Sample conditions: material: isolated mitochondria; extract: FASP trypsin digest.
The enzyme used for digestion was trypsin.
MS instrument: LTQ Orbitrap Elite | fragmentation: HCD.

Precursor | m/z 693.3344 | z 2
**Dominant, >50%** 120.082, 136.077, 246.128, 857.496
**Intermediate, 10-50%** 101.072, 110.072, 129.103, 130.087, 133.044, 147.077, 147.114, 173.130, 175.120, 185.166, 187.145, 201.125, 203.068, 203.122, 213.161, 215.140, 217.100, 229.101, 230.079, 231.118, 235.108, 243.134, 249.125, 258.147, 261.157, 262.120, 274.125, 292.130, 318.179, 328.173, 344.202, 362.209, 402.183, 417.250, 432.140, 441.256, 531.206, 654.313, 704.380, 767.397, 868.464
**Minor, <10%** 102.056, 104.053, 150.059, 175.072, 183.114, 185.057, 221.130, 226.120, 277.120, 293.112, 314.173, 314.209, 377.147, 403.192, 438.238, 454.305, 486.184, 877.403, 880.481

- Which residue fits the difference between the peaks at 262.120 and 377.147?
  Observed difference: 115.027. Matching residue: aspartate (D). Residue mass: 115.027.

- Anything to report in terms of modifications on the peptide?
  No, none.

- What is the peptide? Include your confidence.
  - FNDELLSEYQK (prob. 0.99)

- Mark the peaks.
  Imm-Q = 101.072 | Imm-E = 102.056 | Imm-F = 120.082 | y(1)-H2O+ = 129.103 | y(1)-NH3+ = 130.087 | Imm-Y = 136.077 | y(1)+ = 147.114 | y(2)-NH3+ = 258.147 | b(2)+ = 262.120 | internal LLS = 314.209 | b(3)+ = 377.147 | y(3)+ = 438.238 | y(5)+ = 654.313 | y(6)+ = 767.397 | y(7)+ = 880.481

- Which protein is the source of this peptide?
  Msu1p (MSU1, A0A1D8PI61), residues 928 to 938.

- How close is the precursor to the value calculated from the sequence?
  Theory gives m/z 693.3328; the error is then +2.3 ppm.

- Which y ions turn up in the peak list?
  y1, y3, y5, y6 and y7.

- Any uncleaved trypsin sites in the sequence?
  Count: 0.